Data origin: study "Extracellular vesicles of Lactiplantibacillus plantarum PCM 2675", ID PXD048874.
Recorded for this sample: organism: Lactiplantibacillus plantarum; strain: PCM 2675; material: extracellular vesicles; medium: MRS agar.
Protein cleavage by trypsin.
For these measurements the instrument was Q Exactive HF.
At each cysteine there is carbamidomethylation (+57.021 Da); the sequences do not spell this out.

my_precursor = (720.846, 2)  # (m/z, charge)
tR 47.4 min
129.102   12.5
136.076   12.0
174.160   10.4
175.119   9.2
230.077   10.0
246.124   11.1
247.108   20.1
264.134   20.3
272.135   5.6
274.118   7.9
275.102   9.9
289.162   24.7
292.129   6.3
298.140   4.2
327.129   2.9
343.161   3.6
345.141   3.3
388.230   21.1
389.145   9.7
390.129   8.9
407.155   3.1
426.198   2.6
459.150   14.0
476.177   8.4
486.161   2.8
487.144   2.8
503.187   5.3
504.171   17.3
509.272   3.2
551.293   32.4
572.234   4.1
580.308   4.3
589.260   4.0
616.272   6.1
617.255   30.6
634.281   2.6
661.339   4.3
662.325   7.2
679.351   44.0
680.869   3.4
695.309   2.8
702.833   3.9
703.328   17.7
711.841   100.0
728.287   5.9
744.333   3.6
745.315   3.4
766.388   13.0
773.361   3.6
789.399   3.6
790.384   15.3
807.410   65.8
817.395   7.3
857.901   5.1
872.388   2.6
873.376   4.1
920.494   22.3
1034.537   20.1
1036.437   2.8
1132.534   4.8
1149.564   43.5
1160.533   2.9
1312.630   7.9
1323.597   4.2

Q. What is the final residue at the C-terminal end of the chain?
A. R, arginine.

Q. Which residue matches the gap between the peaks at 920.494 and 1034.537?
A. A gap of 114.043 fits asparagine (N), residue mass 114.043.

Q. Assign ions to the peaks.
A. 175.119 y1 | 289.162 y2 | 388.230 y3 | 551.293 y4 | 679.351 y5 | 807.410 y6 | 920.494 y7 | 1034.537 y8 | 1149.564 y9 | 1312.630 y10 | 292.129 b2 | 407.155 b3 | 634.281 b5 | 272.135 y2-NH3 | 662.325 y5-NH3 | 790.384 y6-NH3 | 1132.534 y9-NH3 | 274.118 b2-H2O | 275.102 b2-NH3 | 389.145 b3-H2O | 390.129 b3-NH3 | 503.187 b4-H2O | 504.171 b4-NH3 | 616.272 b5-H2O | 617.255 b5-NH3 | 744.333 b6-H2O | 745.315 b6-NH3 | 872.388 b7-H2O | 873.376 b7-NH3 | 1036.437 b8-NH3 | 264.134 a2 | 711.841 precursor-H2O²⁺ | 230.077 internal DN | 343.161 internal DNL | 136.076 imm Y

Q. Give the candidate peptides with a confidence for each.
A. QYDNLQQYVNR
P(correct): 0.99
Not ruled out: nothing close

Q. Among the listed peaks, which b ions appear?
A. b2, b3 and b5.

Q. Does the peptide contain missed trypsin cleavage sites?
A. No missed sites.

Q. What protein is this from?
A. Phage major capsid protein (RI555_07500, A0AAW8WFW7, Lactiplantibacillus pentosus), residues 138 to 148.